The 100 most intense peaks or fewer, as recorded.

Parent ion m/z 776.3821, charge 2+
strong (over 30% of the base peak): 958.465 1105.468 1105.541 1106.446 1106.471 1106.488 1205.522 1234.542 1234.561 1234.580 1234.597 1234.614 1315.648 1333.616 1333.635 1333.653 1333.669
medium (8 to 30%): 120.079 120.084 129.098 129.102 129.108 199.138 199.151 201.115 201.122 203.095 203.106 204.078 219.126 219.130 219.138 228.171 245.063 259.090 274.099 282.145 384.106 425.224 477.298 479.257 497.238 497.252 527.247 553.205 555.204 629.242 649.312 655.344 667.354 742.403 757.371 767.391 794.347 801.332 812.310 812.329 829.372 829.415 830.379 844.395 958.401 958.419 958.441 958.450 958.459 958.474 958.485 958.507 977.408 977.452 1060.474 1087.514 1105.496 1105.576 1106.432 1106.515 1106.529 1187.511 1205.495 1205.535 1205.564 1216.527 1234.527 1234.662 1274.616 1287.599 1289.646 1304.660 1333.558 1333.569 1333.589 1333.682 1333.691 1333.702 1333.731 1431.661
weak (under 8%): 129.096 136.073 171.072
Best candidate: KPPSSGTSSEFEVVT
Confidence: confident, 99%
Modified residues: none | Formula: C67H106N16O26 | Calculated monoisotopic mass: 1550.7464 Da | Precursor mass error: +2.1 ppm | Intensity explained: 17% | Backbone bonds with an ion: 8 of 14 | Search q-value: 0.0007 | From protein: TNFAIP3-interacting protein 1 (TNIP1, Q15025) | Taxon: Homo sapiens
Labelled peaks: y2+ 219.13; b5+ 497.25; b7+ 655.34; b8+ 742.40; b9+ 829.42; b10+ 958.45; b11+ 1105.50; b12+ 1234.56; b13+ 1333.64; y2-H2O+ 201.12; b5-H2O+ 479.26; b11-H2O+ 1087.51; b12-H2O+ 1216.53; b13-H2O+ 1315.65; prec-H2O++ 767.39; immonium F 120.08

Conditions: The sample derives from Homo sapiens. The sample: run type: fraction series; strain: IHW09031; material: HLA-homozygous B lymphoblastoid cells; medium: RPMI with 15% fetal bovine serum and sodium pyruvate; extract: HLA-DQ-bound peptides (SPVL3 antibody affinity eluate); fraction: RP-HPLC fraction 19. Protease: none. Measurements were performed with TripleTOF 5600 as the instrument.